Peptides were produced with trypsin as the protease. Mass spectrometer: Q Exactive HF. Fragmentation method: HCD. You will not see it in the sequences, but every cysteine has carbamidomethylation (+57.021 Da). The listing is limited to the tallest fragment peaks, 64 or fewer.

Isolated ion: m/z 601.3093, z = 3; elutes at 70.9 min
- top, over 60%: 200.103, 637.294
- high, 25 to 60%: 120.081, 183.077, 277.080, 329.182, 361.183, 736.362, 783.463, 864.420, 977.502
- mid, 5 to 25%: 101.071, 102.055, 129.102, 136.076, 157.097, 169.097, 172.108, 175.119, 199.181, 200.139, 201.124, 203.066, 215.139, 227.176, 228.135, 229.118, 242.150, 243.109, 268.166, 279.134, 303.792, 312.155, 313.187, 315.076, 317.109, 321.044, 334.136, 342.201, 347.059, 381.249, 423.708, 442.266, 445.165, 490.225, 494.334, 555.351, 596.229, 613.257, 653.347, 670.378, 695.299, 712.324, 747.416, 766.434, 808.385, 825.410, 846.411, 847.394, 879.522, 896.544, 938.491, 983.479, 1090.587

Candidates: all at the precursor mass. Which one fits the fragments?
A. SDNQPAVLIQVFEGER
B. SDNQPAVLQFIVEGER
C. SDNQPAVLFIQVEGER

Best fit: A

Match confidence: 99%
Peak assignments:
imm. Q	101.071
imm. E	102.055
imm. F	120.081
internal PA	169.097
y1+	175.119
internal LI-CO	199.181
internal QV-CO	200.139
b2+	203.066
internal LI	227.176
internal QV	228.135
internal IQ	242.150
internal NQ	243.109
internal PAV	268.166
b3+	317.109
y3+	361.183
internal PAVL	381.249
y7-H2O++	423.708
b4+	445.165
y4+	490.225
internal PAVLI	494.334
b6-NH3+	596.229
b6+	613.257
y5+	637.294
y12-H2O++	670.378
b7-NH3+	695.299
b7+	712.324
y6+	736.362
b8-NH3+	808.385
b8+	825.410
y7-H2O+	846.411
y7-NH3+	847.394
y7+	864.420
b9+	938.491
y8+	977.502
y9+	1090.587